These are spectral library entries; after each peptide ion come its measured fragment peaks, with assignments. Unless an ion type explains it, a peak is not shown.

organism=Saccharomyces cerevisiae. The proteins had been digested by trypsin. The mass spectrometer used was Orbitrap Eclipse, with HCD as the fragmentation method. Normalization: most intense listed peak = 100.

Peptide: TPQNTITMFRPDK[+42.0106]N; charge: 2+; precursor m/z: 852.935
peak_mz=171.113, height=25.9, annotation=a_2
peak_mz=198.124, height=5.9, annotation=internal-PQ-CO
peak_mz=199.108, height=15.7, annotation=b_2
peak_mz=216.099, height=5.6, annotation=internal-NT
peak_mz=226.120, height=23.8, annotation=internal-PQ
peak_mz=303.167, height=7.6, annotation=y_2
peak_mz=309.157, height=11.2, annotation=b_3-H2O
peak_mz=327.167, height=10.6, annotation=b_3
peak_mz=340.163, height=15.9, annotation=internal-PQN
peak_mz=383.193, height=8.2, annotation=internal-PDK[+42.0106]
peak_mz=413.217, height=6.4, annotation=a_4
peak_mz=423.200, height=17.2, annotation=b_4-H2O
peak_mz=441.210, height=13.2, annotation=b_4
peak_mz=515.247, height=18.3, annotation=y_4
peak_mz=524.248, height=15.4, annotation=b_5-H2O
peak_mz=542.259, height=17.3, annotation=b_5
peak_mz=637.331, height=10.4, annotation=b_6-H2O
peak_mz=671.349, height=17.4, annotation=y_5
peak_mz=744.867, height=6.0, annotation=y_12-H2O 2+
peak_mz=745.369, height=7.1, annotation=y_12-H2O 2+ 13C
peak_mz=793.890, height=14.9, annotation=y_13-NH3 2+
peak_mz=802.397, height=15.9, annotation=y_13 2+
peak_mz=818.417, height=28.3, annotation=y_6
peak_mz=844.417, height=11.7, annotation=parent-NH3 2+
peak_mz=844.915, height=14.3, annotation=parent-NH3 2+ 13C
peak_mz=949.457, height=28.1, annotation=y_7
peak_mz=1033.481, height=17.0, annotation=y_8-NH3
peak_mz=1050.505, height=100.0, annotation=y_8
peak_mz=1146.564, height=10.1, annotation=y_9-NH3
peak_mz=1163.589, height=53.0, annotation=y_9
peak_mz=1190.598, height=7.8, annotation=b_10
peak_mz=1247.614, height=14.1, annotation=y_10-NH3
peak_mz=1264.637, height=42.9, annotation=y_10
peak_mz=1361.654, height=17.2, annotation=y_11-NH3
peak_mz=1378.680, height=43.9, annotation=y_11
peak_mz=1489.714, height=17.7, annotation=y_12-NH3
peak_mz=1506.742, height=21.6, annotation=y_12
ID confidence: 0.90

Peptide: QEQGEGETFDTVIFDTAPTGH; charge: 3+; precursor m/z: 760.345
peak_mz=156.077, height=8.4, annotation=y_1
peak_mz=201.124, height=4.4, annotation=internal-TV
peak_mz=213.099, height=13.7, annotation=y_2
peak_mz=241.082, height=4.8, annotation=b_2-NH3
peak_mz=263.103, height=8.3, annotation=internal-FD
peak_mz=314.147, height=6.2, annotation=y_3
peak_mz=346.140, height=14.6, annotation=internal-TFD-H2O
peak_mz=364.151, height=14.5, annotation=internal-TFD
peak_mz=369.141, height=7.5, annotation=b_3-NH3
peak_mz=393.188, height=4.7, annotation=y_4-H2O
peak_mz=411.199, height=100.0, annotation=y_4
peak_mz=426.163, height=8.6, annotation=b_4-NH3
peak_mz=482.237, height=19.6, annotation=y_5
peak_mz=554.223, height=6.8, annotation=b_5-H2O
peak_mz=555.206, height=6.1, annotation=b_5-NH3
peak_mz=572.232, height=9.7, annotation=b_5
peak_mz=583.285, height=17.9, annotation=y_6
peak_mz=612.233, height=4.6, annotation=b_6-NH3
peak_mz=680.300, height=6.3, annotation=y_7-H2O
peak_mz=698.311, height=32.0, annotation=y_7
peak_mz=740.288, height=6.0, annotation=b_7-H2O
peak_mz=741.274, height=4.7, annotation=b_7-NH3
peak_mz=758.296, height=11.9, annotation=b_7
peak_mz=827.371, height=7.3, annotation=y_8-H2O
peak_mz=841.335, height=13.8, annotation=b_8-H2O
peak_mz=845.380, height=54.1, annotation=y_8
peak_mz=859.345, height=18.1, annotation=b_8
peak_mz=940.452, height=5.8, annotation=y_9-H2O
peak_mz=958.464, height=38.9, annotation=y_9
peak_mz=1057.534, height=7.6, annotation=y_10
peak_mz=1121.435, height=5.3, annotation=b_10
peak_mz=1204.475, height=20.6, annotation=b_11-H2O
peak_mz=1222.490, height=10.4, annotation=b_11
peak_mz=1303.546, height=8.2, annotation=b_12-H2O
ID confidence: 0.99